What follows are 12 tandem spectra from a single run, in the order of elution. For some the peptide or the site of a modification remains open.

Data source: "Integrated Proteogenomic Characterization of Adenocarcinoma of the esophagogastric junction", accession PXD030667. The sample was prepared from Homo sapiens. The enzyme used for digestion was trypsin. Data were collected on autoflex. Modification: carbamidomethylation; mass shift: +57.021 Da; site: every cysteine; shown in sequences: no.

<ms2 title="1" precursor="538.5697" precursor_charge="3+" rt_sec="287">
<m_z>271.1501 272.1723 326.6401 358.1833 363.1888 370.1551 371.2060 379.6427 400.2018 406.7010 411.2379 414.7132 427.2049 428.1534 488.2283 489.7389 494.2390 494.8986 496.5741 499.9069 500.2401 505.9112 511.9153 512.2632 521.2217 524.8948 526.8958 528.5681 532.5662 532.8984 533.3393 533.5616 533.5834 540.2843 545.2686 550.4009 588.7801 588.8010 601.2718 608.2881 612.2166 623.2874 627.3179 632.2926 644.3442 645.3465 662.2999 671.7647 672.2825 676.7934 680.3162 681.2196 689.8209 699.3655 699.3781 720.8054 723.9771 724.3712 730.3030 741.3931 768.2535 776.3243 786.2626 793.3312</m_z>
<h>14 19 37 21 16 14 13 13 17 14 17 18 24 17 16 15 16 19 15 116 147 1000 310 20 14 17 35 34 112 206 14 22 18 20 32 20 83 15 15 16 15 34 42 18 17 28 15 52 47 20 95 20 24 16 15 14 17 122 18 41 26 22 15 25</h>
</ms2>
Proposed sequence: RNS[Phospho]SSSSSPSERPR
How sure: 50%
Alternative assignments: RNSS[Phospho]SSSSPSERPR (40%)
Protein's organism: Homo sapiens; Observed mass: 1612.687 Da
Fragment matches, assuming the first:
precursor-H3PO4+++ 505.9112
precursor-NH3+++ 532.8984
y6-NH3 724.3712
precursor-H2O+++ 532.5662
y13-H3PO4++ 680.3162
y11++ 588.7801
b12++ 671.7647
y12++ 672.2825
y5-NH3 627.3179
y6 741.3931
y12-H3PO4++ 623.2874
y10++ 545.2686
b7-H2O 768.2535
b4-H3PO4 427.2049
y4-NH3 540.2843
y2 272.1723
y7++ 414.7132
y5 644.3442
b8-H2O++ 428.1534
b7 786.2626
b5 612.2166
b6-H3PO4 601.2718
y13-NH3++ 720.8054
b2 271.1501
y6++ 371.2060

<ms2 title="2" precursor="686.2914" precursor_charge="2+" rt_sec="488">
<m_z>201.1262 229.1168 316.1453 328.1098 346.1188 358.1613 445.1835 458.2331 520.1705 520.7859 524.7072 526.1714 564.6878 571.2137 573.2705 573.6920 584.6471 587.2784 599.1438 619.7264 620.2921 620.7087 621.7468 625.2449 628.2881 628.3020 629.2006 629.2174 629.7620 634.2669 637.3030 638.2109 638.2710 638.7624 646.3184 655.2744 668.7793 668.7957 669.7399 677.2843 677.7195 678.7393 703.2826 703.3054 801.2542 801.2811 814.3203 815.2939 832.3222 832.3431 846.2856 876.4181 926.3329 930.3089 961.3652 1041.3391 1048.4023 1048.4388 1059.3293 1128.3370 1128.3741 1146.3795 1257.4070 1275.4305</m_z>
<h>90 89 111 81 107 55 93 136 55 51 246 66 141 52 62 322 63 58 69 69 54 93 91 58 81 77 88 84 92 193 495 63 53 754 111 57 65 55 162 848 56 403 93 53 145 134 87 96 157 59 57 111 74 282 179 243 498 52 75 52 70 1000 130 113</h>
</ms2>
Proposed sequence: EKS[Phospho]ATESTPGER
How sure: 75%
Alternative assignments: EKSAT[Phospho]ESTPGER (10%)
Protein's organism: Homo sapiens; Observed mass: 1370.568 Da
Fragment matches, assuming the first:
precursor-H2O++ 677.2843
precursor-H3PO4++ 637.3030
y4 458.2331
y6 646.3184
y8 876.4181
b6-H3PO4 628.2881
y6-H2O 628.3020
b7-H3PO4++ 358.1613

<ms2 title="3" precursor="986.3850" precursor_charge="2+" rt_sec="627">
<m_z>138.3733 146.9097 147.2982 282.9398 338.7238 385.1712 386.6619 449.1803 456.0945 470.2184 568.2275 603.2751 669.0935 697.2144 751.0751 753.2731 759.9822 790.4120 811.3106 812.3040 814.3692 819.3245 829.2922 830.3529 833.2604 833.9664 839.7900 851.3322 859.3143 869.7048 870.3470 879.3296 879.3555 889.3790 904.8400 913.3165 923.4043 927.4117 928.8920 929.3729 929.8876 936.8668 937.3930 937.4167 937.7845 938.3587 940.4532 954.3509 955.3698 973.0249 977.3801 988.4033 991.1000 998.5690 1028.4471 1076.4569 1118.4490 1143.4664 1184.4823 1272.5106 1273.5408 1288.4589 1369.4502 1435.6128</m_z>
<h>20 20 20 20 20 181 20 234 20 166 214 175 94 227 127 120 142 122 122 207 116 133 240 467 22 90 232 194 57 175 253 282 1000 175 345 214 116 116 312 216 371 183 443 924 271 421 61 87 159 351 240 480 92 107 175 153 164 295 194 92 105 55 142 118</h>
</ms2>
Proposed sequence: VDPEKDNETDQGSNS[Phospho]EK
How sure: 70%
Alternative assignments: VDPEKDNETDQGS[Phospho]NSEK (30%)
Protein's organism: Homo sapiens; Observed mass: 1970.755 Da
Fragment matches, assuming the first:
y15++ 879.3555
precursor-H3PO4++ 937.4167
y15-H3PO4++ 830.3529
b16-NH3++ 904.8400
b10 1143.4664
y15-H2O++ 870.3470
y7 829.2922
precursor-H2O++ 977.3801
y16++ 936.8668
y6-H3PO4 603.2751
b9 1028.4471
internal DPEK 470.2184
y10-H3PO4 1076.4569
y7-H2O 811.3106
b8 927.4117
y11 1288.4589

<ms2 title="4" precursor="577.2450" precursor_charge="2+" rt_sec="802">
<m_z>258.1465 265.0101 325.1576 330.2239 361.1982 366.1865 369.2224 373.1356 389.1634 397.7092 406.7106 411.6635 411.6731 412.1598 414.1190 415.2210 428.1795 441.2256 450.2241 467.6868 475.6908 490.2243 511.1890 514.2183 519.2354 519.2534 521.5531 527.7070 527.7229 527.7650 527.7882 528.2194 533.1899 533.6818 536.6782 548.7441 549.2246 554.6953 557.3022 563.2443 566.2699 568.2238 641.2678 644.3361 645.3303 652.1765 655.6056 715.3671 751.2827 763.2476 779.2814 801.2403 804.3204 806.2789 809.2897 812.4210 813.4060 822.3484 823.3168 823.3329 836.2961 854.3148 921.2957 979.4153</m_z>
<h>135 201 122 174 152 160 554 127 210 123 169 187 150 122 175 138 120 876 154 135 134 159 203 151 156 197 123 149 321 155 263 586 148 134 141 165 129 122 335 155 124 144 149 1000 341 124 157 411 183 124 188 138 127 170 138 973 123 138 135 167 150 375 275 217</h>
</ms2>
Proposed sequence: SSS[Phospho]PASTSPPR
How sure: 90%
Error: -5.0 ppm; Protein's organism: Homo sapiens; Observed mass: 1152.475 Da
Fragment matches:
y6 644.3361
y8 812.4210
y9-H3PO4++ 441.2256
y3 369.2224
y7 715.3671
y5 557.3022
y9 979.4153
y8++ 406.7106
y8-H2O++ 397.7092

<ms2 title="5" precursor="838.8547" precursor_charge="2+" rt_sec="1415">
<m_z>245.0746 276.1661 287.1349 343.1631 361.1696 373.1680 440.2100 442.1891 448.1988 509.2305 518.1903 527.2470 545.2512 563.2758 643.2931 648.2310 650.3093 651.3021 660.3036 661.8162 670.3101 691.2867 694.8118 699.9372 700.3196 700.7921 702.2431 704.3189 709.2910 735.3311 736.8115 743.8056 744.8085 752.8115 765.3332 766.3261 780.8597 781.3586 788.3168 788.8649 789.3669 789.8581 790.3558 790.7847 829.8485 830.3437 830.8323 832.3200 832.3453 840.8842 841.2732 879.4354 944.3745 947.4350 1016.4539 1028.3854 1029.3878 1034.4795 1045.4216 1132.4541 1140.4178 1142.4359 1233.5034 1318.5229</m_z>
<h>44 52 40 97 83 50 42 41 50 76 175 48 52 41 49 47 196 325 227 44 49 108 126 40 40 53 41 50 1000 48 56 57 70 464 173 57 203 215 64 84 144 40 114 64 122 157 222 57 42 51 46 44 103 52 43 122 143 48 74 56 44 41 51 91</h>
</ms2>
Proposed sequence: TASPSTSS[Phospho]IDSATDTR
How sure: 95%
Error: +0.6 ppm; Protein's organism: Homo sapiens; Observed mass: 1675.695 Da
Fragment matches:
y13++ 709.2910
y14++ 752.8115
y13-H3PO4++ 660.3036
y6 650.3093
y7 765.3332
precursor-NH3++ 830.3437
y9-NH3 iso1 1029.3878
precursor-H2O++ 829.8485
y9-NH3 1028.3854
internal ASPS 343.1631
y9 1045.4216
y15++ 788.3168
y14-H2O++ 743.8056
y10 1132.4541
y13-NH3++ 700.7921
y9-H3PO4 947.4350
y2 276.1661
b6 545.2512
y11 1233.5034
internal SPST 373.1680
y10-H3PO4 1034.4795
b6-H2O 527.2470
b11-H3PO4 1016.4539
y5 563.2758
precursor-H3PO4++ 789.8581

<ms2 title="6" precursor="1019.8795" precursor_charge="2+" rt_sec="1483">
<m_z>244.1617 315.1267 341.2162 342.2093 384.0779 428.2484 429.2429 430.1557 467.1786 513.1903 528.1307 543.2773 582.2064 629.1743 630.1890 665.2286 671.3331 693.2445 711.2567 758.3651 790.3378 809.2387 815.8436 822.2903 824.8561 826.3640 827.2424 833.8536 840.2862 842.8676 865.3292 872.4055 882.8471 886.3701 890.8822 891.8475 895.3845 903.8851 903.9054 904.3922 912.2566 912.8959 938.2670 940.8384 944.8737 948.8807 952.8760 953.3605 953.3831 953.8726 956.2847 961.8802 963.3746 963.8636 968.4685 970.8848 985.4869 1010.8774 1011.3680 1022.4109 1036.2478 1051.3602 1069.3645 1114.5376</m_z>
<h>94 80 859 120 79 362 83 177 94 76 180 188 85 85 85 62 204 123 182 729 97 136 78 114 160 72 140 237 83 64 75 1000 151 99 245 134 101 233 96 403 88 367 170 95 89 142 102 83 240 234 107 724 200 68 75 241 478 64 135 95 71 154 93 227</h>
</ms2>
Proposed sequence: SASS[Phospho]DTS[Phospho]EELNSQDSPPK
How sure: 65%
Alternative assignments: SAS[Phospho]SDTS[Phospho]EELNSQDSPPK (20%); SASS[Phospho]DT[Phospho]SEELNSQDSPPK (10%)
Protein's organism: Homo sapiens; Observed mass: 2037.744 Da
Fragment matches, assuming the first:
y8 872.4055
y3 341.2162
y7 758.3651
y9 985.4869
y4 428.2484
precursor-H3PO4++ 970.8848
y10 1114.5376
y6 671.3331
y5 543.2773
b5 528.1307
b5-H3PO4 430.1557
b8-H3PO4 827.2424
precursor-NH3++ 1011.3680
y16-H3PO4++ 891.8475
b9-H3PO4 956.2847
y16++ 940.8384
y2 244.1617
b10-H3PO4 1069.3645
b6 629.1743
b4-H3PO4 315.1267
internal S[Phospho]DT 384.0779
y9-NH3 968.4685
b9-H2O 1036.2478
precursor-H2O++ 1010.8774

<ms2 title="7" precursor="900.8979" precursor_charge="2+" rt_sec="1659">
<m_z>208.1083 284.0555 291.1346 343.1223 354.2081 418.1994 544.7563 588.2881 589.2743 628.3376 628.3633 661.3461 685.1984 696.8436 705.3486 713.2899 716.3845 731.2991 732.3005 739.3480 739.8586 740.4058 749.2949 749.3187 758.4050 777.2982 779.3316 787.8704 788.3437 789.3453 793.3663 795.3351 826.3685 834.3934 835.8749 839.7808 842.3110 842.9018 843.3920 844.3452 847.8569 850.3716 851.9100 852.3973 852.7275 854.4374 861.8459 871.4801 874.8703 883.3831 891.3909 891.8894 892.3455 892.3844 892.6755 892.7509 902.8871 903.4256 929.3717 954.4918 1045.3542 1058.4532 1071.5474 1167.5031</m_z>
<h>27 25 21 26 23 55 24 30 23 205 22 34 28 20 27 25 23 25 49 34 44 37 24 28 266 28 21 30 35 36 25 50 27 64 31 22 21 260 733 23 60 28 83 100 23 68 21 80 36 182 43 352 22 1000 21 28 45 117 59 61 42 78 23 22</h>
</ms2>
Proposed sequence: QPSPSHDGSLS[Phospho]PLQDR
How sure: 90%
Error: -1.5 ppm; Protein's organism: Homo sapiens; Observed mass: 1799.781 Da
Fragment matches:
precursor-NH3++ 892.3844
precursor-H2O++ 891.8894
y5 628.3376
precursor-H3PO4++ 851.9100
y9-H3PO4 954.4918
y3 418.1994
y6 795.3351
b7-NH3 732.3005
y7-NH3 891.3909
y14++ 788.3437
y14-H3PO4++ 739.3480
y15-H3PO4++ 787.8704
b7 749.3187
b2-H2O 208.1083
b7-H2O 731.2991
y10 1167.5031
y14-H2O++ 779.3316

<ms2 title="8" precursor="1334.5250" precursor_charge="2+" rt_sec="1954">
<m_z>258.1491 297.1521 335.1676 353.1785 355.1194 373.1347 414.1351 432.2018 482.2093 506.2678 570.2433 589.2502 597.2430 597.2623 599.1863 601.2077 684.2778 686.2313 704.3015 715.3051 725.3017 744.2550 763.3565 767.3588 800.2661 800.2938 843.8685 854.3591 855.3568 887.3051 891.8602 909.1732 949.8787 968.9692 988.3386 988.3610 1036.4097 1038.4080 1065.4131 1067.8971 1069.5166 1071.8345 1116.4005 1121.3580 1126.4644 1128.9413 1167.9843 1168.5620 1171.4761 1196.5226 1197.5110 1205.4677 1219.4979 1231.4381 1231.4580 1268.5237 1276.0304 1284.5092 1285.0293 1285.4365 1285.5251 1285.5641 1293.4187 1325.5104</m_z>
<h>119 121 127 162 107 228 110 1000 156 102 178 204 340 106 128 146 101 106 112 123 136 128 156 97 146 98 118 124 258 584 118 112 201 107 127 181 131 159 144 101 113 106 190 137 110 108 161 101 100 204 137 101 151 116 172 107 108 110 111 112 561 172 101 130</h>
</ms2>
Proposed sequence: [Gln->pyro-Glu]-QLQEDQENNLQDNQTSNSS[Phospho]PCR
How sure: 80%
Alternative assignments: [Gln->pyro-Glu]-QLQEDQENNLQDNQTSNS[Phospho]SPCR (5%)
Protein's organism: Homo sapiens; Observed mass: 2667.035 Da
Fragment matches, assuming the first:
y3 432.2018
y7 887.3051
precursor-H3PO4++ 1285.5251
b5 597.2430
internal QED 373.1347
y9 1116.4005
y8 988.3610
b3 353.1785
y6 800.2661
b9-NH3 1065.4131
b6 725.3017
y17++ 1036.4097
precursor-H2O++ 1325.5104
b3-H2O 335.1676
b7 854.3591
y5 686.2313

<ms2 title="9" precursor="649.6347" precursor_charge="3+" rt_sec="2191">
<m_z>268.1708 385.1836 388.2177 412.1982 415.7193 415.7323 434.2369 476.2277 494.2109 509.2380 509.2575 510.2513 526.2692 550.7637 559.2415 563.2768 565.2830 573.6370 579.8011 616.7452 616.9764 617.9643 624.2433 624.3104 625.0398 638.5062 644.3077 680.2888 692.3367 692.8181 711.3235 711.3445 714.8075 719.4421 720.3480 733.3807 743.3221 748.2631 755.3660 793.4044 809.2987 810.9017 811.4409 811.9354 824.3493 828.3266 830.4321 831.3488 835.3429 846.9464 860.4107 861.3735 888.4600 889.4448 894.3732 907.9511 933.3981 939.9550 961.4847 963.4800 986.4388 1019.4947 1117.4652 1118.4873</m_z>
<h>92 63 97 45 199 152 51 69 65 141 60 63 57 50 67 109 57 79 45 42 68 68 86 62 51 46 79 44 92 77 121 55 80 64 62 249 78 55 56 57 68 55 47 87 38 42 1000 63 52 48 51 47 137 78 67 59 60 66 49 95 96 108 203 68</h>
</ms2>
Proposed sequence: KDPANPS[Phospho]PVMPGIATSER
How sure: 90%
Error: -7.5 ppm; Protein's organism: Homo sapiens; Observed mass: 1945.882 Da
Fragment matches:
y8 830.4321
y7 733.3807
b10 1117.4652
y8++ 415.7193
b5-NH3 509.2380
b9-H3PO4 888.4600
y13++ 711.3235
y5 563.2768
b10-H3PO4 1019.4947
b9 986.4388
b7-H3PO4 692.3367
b13++ 692.8181
precursor-H3PO4+++ 616.9764
b10++ 559.2415
b10-H3PO4++ 510.2513
b5 526.2692
y9 961.4847

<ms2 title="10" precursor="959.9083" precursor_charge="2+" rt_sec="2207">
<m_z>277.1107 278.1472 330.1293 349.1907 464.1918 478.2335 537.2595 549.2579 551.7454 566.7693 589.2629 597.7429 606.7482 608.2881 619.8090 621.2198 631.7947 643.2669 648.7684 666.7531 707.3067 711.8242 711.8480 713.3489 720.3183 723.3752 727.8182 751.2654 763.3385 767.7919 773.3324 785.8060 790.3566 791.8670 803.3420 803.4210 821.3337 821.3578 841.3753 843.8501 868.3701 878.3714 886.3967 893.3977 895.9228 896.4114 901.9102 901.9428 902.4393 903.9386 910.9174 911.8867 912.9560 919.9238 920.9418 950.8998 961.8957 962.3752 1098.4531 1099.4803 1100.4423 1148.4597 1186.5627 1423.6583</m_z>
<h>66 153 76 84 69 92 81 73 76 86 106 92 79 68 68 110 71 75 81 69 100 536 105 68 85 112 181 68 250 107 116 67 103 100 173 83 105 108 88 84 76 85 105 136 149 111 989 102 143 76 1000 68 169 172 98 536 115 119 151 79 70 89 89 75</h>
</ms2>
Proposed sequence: EISS[Phospho]PARPCSFEEAMK
How sure: 65%
Alternative assignments: EIS[Phospho]SPARPCSFEEAMK (25%)
Protein's organism: Homo sapiens; Observed mass: 1917.802 Da
Fragment matches, assuming the first:
precursor-H3PO4++ 910.9174
y12++ 711.8242
precursor-H2O++ 950.8998
b7-H2O 803.3420
y9 1098.4531
b7-H3PO4 723.3752
b7 821.3578
y5-H2O 589.2629
b14++ 821.3337
y15-H2O++ 886.3967
y4 478.2335
b10-NH3 1148.4597
y7 841.3753
y3 349.1907
internal EEA 330.1293
b13++ 785.8060

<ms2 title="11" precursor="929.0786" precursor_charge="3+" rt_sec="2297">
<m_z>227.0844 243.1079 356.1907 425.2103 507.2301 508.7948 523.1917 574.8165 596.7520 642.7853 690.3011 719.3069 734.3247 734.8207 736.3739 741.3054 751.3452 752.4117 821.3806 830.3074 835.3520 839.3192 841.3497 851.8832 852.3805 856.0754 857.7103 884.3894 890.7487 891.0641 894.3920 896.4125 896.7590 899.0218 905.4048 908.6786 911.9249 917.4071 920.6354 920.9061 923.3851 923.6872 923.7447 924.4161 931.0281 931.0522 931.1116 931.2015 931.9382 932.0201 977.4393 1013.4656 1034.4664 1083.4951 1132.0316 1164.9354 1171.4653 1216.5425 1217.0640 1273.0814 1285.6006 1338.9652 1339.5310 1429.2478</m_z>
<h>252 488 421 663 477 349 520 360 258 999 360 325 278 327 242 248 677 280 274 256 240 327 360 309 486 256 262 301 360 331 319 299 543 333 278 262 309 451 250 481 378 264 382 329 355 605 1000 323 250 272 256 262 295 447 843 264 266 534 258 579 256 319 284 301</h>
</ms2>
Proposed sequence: NQLS[Phospho]PVNIHPSYAPSSPSSSNSGSYK
How sure: 90%
Error: -9.1 ppm; Protein's organism: Homo sapiens; Observed mass: 2784.214 Da
Fragment matches:
y13++ 642.7853
y22++ 1132.0316
b13++ 751.3452
b4-H3PO4 425.2103
b4 523.1917
b2 243.1079
y17++ iso1 852.3805
y10++ 507.2301
b9 1083.4951
b3 356.1907
y25+++ 891.0641
b6 719.3069
y17++ 851.8832
precursor-H3PO4+++ 896.4125
y10 1013.4656

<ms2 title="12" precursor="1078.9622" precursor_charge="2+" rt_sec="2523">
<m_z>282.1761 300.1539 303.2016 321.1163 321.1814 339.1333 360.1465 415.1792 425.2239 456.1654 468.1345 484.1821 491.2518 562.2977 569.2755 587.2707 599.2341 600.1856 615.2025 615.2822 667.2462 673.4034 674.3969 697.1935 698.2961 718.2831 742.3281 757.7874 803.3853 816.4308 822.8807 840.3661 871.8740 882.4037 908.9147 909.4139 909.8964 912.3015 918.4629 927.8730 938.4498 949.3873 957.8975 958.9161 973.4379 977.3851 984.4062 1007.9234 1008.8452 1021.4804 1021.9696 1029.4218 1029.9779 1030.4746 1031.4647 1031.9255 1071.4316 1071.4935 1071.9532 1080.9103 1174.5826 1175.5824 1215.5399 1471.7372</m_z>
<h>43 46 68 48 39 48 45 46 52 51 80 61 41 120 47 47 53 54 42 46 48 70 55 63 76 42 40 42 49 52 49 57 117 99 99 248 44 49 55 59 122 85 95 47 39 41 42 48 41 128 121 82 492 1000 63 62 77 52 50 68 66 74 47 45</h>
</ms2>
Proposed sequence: LEGDS[Phospho]DVDSELEDRVDGVK
How sure: 60%
Alternative assignments: LEGDSDVDS[Phospho]ELEDRVDGVK (30%)
Protein's organism: Homo sapiens; Observed mass: 2155.910 Da
Fragment matches, assuming the first:
precursor-H3PO4++ iso1 1030.4746
precursor-H3PO4++ 1029.9779
y15++ 871.8740
y17-H3PO4++ 908.9147
y17++ 957.8975
y17-NH3++ 949.3873
b7-H3PO4 698.2961
y3 303.2016
b6-H3PO4 599.2341
y15-H3PO4++ 822.8807
b3 300.1539
b4 415.1792
y18-H3PO4++ 973.4379